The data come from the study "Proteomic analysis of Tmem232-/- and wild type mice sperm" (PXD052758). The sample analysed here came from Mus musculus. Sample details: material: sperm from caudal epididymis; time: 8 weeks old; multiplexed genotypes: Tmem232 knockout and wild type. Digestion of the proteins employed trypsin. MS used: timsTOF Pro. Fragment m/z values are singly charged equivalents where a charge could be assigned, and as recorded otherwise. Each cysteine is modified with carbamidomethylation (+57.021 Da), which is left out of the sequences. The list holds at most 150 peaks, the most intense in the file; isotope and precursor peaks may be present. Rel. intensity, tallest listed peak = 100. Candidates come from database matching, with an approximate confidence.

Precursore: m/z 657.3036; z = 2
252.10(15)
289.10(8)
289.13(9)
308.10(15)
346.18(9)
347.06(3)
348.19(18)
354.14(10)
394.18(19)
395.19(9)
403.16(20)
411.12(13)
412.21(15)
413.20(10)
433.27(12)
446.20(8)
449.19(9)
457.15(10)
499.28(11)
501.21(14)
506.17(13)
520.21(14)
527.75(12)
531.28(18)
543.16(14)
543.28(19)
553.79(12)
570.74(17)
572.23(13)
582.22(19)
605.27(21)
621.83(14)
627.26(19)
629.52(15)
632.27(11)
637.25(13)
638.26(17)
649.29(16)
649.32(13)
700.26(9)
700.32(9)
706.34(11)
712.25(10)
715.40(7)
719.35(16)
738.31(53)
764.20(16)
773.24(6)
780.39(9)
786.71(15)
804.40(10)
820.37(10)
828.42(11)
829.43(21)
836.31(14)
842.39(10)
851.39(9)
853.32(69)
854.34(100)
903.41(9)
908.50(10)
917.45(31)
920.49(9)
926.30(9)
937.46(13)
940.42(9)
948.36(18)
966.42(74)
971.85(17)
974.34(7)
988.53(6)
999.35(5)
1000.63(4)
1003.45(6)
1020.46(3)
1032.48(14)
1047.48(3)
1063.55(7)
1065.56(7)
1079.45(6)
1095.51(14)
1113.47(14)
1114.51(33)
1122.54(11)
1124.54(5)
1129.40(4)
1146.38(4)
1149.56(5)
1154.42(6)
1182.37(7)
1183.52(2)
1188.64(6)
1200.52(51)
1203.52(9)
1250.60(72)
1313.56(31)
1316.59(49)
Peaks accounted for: 394.18 is y3 +SCK; 637.25 is y5 +EN; 738.31 is y6 +T; 853.32 is y7 +D; 966.42 is y8 +I; 1113.47 is y9 +F; 1200.52 is y10 +S; 348.19 is b3 +LSF; 289.13 is y2-H2O; 836.31 is y7-NH3; 903.41 is b8-NH3
Candidate sequences: {"LSFIDTENSCK": 0.99}
Elemental formula: C55H88N14O21S | Precursor error: -3.2 ppm | Backbone bonds with an ion: 7 of 10 | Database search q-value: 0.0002 | Precursor neutral mass: 1312.593 Da | Residues whose order the peaks leave open: E7-N8, S9-K11